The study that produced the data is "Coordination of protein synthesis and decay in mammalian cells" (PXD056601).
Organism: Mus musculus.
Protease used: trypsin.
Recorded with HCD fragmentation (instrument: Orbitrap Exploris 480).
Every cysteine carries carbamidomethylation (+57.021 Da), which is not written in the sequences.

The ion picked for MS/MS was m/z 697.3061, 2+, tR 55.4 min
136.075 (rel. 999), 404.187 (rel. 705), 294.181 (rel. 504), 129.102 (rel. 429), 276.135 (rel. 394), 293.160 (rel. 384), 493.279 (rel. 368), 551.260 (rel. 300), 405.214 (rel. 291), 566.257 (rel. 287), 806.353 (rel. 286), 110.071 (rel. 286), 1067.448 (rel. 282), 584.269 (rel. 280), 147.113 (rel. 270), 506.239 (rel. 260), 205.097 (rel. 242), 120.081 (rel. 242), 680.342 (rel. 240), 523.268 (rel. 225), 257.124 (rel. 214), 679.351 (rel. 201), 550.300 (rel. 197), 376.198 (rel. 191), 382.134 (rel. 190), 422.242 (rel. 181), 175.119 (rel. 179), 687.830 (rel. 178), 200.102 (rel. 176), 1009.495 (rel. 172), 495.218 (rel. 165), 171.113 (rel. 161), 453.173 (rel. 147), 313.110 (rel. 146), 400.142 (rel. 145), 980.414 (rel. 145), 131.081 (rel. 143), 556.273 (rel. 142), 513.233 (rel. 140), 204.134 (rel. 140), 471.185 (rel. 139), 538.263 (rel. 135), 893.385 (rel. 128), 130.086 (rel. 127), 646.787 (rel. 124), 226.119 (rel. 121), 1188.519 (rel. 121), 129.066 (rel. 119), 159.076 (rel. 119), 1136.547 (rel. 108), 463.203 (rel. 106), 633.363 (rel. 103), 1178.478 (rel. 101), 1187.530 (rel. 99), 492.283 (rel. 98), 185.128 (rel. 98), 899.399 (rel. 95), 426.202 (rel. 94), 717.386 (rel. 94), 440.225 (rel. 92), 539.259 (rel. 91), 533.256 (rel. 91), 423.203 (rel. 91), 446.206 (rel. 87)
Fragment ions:
* 147.11 = y1
* 204.13 = y2
* 806.35 = y7
* 893.39 = y8
* 980.41 = y9
* 1067.45 = y10
* 646.79 = y12 2+
* 129.10 = y1-H2O
* 130.09 = y1-NH3
* 446.21 = y4-NH3
* 1178.48 = y11-NH3
* 171.11 = a2
Best candidate: TPQSSSPMDQMGK
Assignment confidence: probable
Runners-up: none in contention
Mods: none
Molecular formula: C55H92N16O22S2
Mass error: -2.7 ppm
Backbone bonds with an ion: 7 of 12
Organism: Mus musculus
Neutral mass: 1392.598 Da
Order not fixed by the main ion series: P2-Q3, P7-M11